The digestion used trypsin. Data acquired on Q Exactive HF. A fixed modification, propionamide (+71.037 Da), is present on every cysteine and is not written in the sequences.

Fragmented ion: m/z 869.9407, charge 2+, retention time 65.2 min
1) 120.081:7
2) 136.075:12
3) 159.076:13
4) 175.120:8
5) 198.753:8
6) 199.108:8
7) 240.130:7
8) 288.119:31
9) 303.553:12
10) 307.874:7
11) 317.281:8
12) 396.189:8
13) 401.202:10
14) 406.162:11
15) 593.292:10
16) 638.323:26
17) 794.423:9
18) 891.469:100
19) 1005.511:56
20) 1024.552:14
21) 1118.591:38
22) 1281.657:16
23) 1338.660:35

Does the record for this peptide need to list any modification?
No, none to report.

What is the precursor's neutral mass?
1737.867 Da = 2 × (m/z − 1.00728).

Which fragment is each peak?
immonium F: 120.081
immonium Y: 136.075
b2: 159.076
y1: 175.120
b3: 288.119
b4: 401.202
y5: 638.323
y7: 794.423
y8: 891.469
y9: 1005.511
y10: 1118.591
y11: 1281.657

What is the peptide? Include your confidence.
{"TGELGYLNPGVFTQSR": "99%"}

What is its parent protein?
Vitamin K-dependent gamma-carboxylase (GGCX, Q07175), residues 420 to 435.